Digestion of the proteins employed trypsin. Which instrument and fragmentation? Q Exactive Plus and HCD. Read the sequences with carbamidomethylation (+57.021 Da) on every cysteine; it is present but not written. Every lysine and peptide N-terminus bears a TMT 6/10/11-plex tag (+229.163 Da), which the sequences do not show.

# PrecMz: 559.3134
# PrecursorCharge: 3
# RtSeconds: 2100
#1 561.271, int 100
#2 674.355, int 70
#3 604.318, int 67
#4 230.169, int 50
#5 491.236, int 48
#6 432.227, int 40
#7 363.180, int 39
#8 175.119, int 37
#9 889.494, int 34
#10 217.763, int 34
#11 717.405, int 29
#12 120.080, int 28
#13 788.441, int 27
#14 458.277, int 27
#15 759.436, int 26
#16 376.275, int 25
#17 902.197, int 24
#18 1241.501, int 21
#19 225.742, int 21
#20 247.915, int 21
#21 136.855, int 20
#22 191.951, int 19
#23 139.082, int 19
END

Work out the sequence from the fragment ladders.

The precursor has m/z 559.3134 and charge 3+, which gives a neutral mass of 1674.918 Da.

Reading the y ions from the C-terminus, with water plus a proton (19.018) as the start:
y1 175.119: +156.101 = R
y3 363.180: +188.061 = possibly G + M, or S + T (order not shown)
y4 491.236: +128.056 = Q
y5 604.318: +113.082 = L/I
y6 717.405: +113.087 = L/I
y7 788.441: +71.036 = A
y8 889.494: +101.053 = T
Intact peptide (MH+) less the final y ion: 786.43 = unidentified residues

b ladder, read from the N-terminal end, beginning with a proton (1.007):
b2 432.227: +431.220 = possibly D + S, after taking off the terminal +229.16 (order not shown)
b3 561.271: +129.044 = E
b4 674.355: +113.084 = L/I

From b 674.355, y 889.494 and the neutral mass: 113.08 = L/I

From these steps alone: [431.220]ELLTALLQ[188.061]R. Mass does not tell L from I, so L stands for either.

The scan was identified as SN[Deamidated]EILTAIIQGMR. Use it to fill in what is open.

431.220 = [TMT6plex]-SN[Deamidated] (calculated 431.222)
188.061 = GM (calculated 188.062)
Its calculated mass is 1674.918 Da, and the precursor gives 1674.918.

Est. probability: 98%
Fragment assignments: 175.12: y1 | 363.18: y3 | 491.24: y4 | 604.32: y5 | 717.41: y6 | 788.44: y7 | 889.49: y8 | 432.23: b2 | 561.27: b3 | 674.36: b4 | 230.17: cleaved tag